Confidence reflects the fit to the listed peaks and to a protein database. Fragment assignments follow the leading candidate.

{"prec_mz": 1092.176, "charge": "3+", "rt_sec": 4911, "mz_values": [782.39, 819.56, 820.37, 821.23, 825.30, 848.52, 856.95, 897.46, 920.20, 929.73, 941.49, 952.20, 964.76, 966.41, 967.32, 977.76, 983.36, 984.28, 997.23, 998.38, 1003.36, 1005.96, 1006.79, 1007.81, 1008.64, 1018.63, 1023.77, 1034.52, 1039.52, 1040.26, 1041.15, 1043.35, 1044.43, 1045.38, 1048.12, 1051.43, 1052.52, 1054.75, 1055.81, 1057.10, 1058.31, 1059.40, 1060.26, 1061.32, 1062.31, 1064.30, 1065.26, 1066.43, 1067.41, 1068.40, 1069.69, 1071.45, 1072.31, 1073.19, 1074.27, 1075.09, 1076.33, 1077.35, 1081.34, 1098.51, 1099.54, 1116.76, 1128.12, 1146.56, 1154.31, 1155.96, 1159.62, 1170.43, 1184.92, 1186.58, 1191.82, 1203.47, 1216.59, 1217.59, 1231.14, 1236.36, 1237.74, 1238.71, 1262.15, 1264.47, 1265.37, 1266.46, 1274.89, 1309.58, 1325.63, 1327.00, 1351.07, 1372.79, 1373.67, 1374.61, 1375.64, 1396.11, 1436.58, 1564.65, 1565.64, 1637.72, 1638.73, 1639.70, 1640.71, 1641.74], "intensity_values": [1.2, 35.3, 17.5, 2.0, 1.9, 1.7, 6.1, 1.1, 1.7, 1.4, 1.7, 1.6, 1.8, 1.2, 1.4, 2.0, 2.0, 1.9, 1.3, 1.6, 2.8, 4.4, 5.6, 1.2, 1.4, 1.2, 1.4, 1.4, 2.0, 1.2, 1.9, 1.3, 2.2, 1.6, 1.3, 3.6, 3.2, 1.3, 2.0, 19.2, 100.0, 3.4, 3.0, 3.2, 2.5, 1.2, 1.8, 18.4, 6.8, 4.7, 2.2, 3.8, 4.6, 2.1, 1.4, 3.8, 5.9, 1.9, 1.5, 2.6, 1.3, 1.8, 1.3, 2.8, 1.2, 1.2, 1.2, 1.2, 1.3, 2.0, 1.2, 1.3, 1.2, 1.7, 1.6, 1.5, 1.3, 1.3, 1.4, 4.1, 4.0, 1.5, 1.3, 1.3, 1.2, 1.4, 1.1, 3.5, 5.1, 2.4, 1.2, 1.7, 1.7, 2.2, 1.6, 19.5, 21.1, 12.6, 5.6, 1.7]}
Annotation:
1005.96,y17^2
1055.81,y18^2
1264.47,b10
1146.56,b19^2
1564.65,b26^2
1265.37,b10 13C
Candidate: (+57.02)-C(+57.02)NLEIIDHIVGNQPDQEMQSASEWYLK
Confidence: 0.30
Runners-up: none of these, 0.70

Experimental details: Recorded for this sample: material: liver. Digestion enzyme: trypsin. Fragment ions were generated by CID. Fragment m/z values are accurate only to about 0.5.